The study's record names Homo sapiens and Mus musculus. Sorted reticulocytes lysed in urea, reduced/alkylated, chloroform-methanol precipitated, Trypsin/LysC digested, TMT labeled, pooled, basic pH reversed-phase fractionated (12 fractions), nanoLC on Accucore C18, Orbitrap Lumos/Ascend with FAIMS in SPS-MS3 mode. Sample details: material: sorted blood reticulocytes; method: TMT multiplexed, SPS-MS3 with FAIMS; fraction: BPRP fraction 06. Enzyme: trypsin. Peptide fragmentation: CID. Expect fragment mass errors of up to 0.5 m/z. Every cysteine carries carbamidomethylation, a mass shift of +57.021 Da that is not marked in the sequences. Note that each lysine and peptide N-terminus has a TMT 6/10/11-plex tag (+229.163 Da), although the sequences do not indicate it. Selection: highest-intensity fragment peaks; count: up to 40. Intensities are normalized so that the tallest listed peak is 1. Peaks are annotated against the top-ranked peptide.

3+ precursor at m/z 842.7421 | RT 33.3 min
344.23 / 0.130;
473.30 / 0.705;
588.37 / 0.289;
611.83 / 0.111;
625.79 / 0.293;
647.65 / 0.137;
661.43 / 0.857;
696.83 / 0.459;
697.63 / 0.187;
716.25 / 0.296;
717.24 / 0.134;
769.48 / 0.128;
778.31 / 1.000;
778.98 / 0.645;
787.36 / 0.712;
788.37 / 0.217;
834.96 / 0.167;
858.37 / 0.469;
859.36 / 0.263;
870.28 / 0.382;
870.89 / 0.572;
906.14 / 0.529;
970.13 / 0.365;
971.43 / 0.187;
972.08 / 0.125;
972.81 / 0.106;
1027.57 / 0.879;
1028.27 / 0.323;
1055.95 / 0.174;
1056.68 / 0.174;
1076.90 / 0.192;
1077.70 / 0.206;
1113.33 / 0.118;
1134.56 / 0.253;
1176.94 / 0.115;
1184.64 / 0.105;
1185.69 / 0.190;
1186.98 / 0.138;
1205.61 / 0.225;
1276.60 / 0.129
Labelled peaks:
- y4, 473.30
- y5 +D, 588.37
- y6 +Q, 716.25
- y7 +A, 787.36
- y8 +A, 858.37
- y9 +L, 971.43
- y10 +M(+31.99), 1134.56
- y11 +A, 1205.61
- y12 +A, 1276.60
- y19++, 1055.95
- y20++ +D, 1113.33
- b4++, 344.23
- b9++, 625.79
- b10++ +A, 661.43
- b11++ +A, 696.83
- b12++ +M(+31.99), 778.31
- b13++ +L, 834.96
- b14++ +A, 870.89
- b15++ +A, 906.14
- b16++ +Q, 970.13
- b17++ +D, 1027.57
- b18++ +V, 1076.90
- b20++ +AQ, 1176.94
- y6 isotope, 717.24
- y7 isotope, 788.37
- y8 isotope, 859.36
Proposed sequence: ADRDESSPYAAM(+31.99)LAAQDVAQR
Match confidence: 0.90
Lower-ranked matches: none
Monoisotopic mass: 2525.2019 Da
Error: +1.0 ppm
Explained intensity: 77%
Precursor neutral mass: 2525.204 Da